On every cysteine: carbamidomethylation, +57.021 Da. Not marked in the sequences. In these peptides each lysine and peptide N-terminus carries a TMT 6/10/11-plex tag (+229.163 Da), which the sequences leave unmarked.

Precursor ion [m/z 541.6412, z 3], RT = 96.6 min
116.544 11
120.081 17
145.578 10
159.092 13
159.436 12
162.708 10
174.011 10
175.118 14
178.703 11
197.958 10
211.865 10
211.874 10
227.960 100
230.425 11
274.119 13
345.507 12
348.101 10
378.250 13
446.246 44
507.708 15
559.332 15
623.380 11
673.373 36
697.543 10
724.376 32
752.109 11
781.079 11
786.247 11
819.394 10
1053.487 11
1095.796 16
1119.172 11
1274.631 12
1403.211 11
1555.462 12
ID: TDINLLSWYLR, probability 0.98
Molecular formula: C73[13C]4H120N17[15N]O20 | Calculated monoisotopic mass: 1621.9031 Da | Intensity explained: 27% | Cleavages seen: 5 of 10 | Protein match: Isoform E of Uncharacterized protein CG45076 (CG45076, C0HK92-2) | Residues: 309-319 | Protein's organism: Drosophila melanogaster
Fragment annotation: 175.118: y1; 724.376: y5; 446.246: b2; 559.332: b3; 673.373: b4; 159.092: immonium W

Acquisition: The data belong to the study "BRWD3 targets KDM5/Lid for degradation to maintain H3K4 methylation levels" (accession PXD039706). Origin (species): Drosophila melanogaster. Sample conditions: material: embryos; time: 18-24 h after egg laying; extract: anti-HA immunoprecipitation; mixed conditions: BRWD3-HA IP and Oregon-R control IP, 3 replicates each. The peptides result from digestion with trypsin. Instrument: Orbitrap Fusion; fragmentation: HCD.